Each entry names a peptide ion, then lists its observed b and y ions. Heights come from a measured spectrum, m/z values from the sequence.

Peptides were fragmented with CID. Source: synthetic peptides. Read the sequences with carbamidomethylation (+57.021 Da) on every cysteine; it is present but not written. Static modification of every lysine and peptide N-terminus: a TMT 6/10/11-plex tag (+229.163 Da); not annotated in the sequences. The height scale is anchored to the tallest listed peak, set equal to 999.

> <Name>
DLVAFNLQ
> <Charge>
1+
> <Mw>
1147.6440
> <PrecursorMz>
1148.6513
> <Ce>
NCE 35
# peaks
{345.197, 120} "b1"
{458.281, 270} "b2"
{557.350, 549} "b3"
{628.387, 599} "b4"
{775.455, 519} "b5"
{804.461, 20} "y7"
{889.498, 999} "b6"
{1002.582, 939} "b7"

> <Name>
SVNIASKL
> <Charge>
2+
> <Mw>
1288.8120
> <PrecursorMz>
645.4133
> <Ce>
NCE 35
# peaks
{317.202, 420} "b1"
{416.271, 370} "b2"
{489.360, 210} "y2"
{530.314, 999} "b3"
{576.392, 500} "y3"
{579.866, 659} "b7²⁺"
{643.398, 20} "b4"
{647.429, 619} "y4"
{714.435, 400} "b5"
{760.513, 320} "y5"
{801.467, 160} "b6"
{874.556, 649} "y6"
{973.624, 310} "y7"

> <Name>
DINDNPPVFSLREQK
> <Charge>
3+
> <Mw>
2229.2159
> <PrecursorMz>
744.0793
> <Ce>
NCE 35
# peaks
{345.197, 140} "b1"
{376.276, 60} "y1"
{451.785, 20} "y5²⁺"
{458.281, 60} "b2"
{495.301, 30} "y6²⁺"
{504.334, 80} "y2"
{568.835, 30} "y7²⁺"
{572.324, 70} "b3"
{618.369, 10} "y8²⁺"
{633.377, 90} "y3"
{666.896, 70} "y9²⁺"
{687.351, 829} "b4"
{715.422, 669} "y10²⁺"
{772.443, 999} "y11²⁺"
{789.478, 20} "y4"
{799.430, 50} "b12²⁺"
{801.394, 310} "b5"
{829.957, 40} "y12²⁺"
{863.952, 50} "b13²⁺"
{886.978, 100} "y13²⁺"
{898.447, 20} "b6"
{927.981, 30} "b14²⁺"
{943.520, 240} "y14²⁺"
{989.594, 20} "y6"
{1094.568, 30} "b8"
{1136.662, 30} "y7"
{1235.731, 10} "y8"
{1241.636, 20} "b9"
{1328.668, 20} "b10"
{1332.784, 50} "y9"
{1429.836, 20} "y10"

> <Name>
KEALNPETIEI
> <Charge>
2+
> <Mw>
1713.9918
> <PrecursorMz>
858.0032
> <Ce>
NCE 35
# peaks
{475.276, 120} "y4"
{507.821, 140} "b5²⁺"
{556.347, 30} "b6²⁺"
{587.428, 20} "b1"
{620.869, 270} "b7²⁺"
{671.393, 529} "b8²⁺"
{701.372, 80} "y6"
{716.471, 30} "b2"
{727.935, 230} "b9²⁺"
{787.508, 30} "b3"
{792.456, 999} "b10²⁺"
{815.415, 10} "y7"
{900.592, 80} "b4"
{1014.635, 280} "b5"
{1240.730, 40} "b7"
{1341.778, 20} "b8"